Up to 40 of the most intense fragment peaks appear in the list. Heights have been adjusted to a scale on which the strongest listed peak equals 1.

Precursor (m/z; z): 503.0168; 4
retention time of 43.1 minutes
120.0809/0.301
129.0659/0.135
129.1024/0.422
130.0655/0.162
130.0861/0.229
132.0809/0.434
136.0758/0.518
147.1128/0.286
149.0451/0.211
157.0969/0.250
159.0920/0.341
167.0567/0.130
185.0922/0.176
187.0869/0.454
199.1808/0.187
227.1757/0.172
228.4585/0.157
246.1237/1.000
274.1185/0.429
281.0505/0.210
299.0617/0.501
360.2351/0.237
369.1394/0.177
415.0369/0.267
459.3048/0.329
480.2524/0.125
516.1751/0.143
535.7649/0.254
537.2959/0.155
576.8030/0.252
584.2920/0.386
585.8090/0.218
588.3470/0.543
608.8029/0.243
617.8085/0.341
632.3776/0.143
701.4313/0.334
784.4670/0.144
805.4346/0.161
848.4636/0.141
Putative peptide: SPAGSPELRKPSGSPDLWK
Confidence: 60%
Observed mass: 2008.038 Da
Peaks accounted for: y1 +K at 147.1128, y14++ at 805.4346, y14+++ at 537.2959, b2 +SP at 185.0922, y1-H2O at 129.1024, y1-NH3 at 130.0861, a2 at 157.0969, imm(W) at 159.0920
Probable co-eluting peptide: SWEEQM[Oxidation]IEVGRK (3+), giving b2 at 274.1185, y3 at 360.2351, y4 at 459.3048, y5 at 588.3470, y6 at 701.4313, y7 at 848.4636

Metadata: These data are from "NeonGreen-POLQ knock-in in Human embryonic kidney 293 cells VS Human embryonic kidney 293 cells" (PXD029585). Species: Homo sapiens. Sample details: strain: HEK-293T; material: nuclear extract; extract: mNeonGreen-Trap immunoprecipitation. Proteins were proteolysed with trypsin. The instrument in this experiment was Orbitrap Exploris 480; ions were fragmented by HCD.